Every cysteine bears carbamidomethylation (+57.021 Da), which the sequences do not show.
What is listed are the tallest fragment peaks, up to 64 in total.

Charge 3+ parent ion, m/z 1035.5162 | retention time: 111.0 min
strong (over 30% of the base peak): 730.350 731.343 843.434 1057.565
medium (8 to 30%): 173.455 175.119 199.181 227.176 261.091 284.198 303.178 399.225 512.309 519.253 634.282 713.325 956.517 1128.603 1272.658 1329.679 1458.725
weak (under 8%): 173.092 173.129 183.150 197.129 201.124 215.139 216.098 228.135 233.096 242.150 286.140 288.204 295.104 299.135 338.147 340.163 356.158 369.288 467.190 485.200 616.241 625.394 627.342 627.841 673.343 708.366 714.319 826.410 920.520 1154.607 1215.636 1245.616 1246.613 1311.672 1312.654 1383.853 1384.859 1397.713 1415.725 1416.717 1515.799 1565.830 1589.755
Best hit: IIGIDLGTTNSCVAVMEGGSATIIPNSEGAR at M+1 (high, 85%) or something unlisted (very low, 15%)
Modifications: only the fixed ones; Chemical formula: C129H219N37O47S2; Calculated monoisotopic mass: 3102.5325 Da; Share of listed intensity explained: 71%; Backbone bonds with an ion: 19 of 30
Ions assigned:
m/z 175.119: y1
m/z 303.178: y3
m/z 519.253: y5
m/z 730.350: y7
m/z 843.434: y8
m/z 956.517: y9
m/z 1057.565: y10
m/z 1128.603: y11
m/z 1215.636: y12
m/z 1272.658: y13
m/z 1329.679: y14
m/z 1458.725: y15
m/z 1589.755: y16
m/z 227.176: b2
m/z 284.198: b3
m/z 512.309: b5
m/z 625.394: b6
m/z 1245.616: b12
m/z 1415.725: b14
m/z 713.325: y7-NH3
m/z 826.410: y8-NH3
m/z 1311.672: y14-H2O
m/z 1312.654: y14-NH3
m/z 1397.713: b14-H2O
m/z 199.181: a2
m/z 173.092: internal AT
m/z 197.129: internal TI-H2O
m/z 215.139: internal TI
m/z 216.098: internal TN
m/z 233.096: internal ME-CO
m/z 261.091: internal ME
m/z 286.140: internal GID
m/z 299.135: internal PNS
m/z 399.225: internal IGID
m/z 485.200: internal PNSEG
m/z 1246.613: b12+i
m/z 1416.717: b14+i

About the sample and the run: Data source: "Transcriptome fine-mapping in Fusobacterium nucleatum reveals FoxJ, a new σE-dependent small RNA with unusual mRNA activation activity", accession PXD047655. The sample derives from Fusobacterium nucleatum subsp. nucleatum ATCC 23726. Experimental condition: strain: ATCC 23726; material: cells; genome: NZ_CP028109.1. Proteolysis: trypsin. The instrument was Orbitrap Fusion, and the fragmentation method was HCD.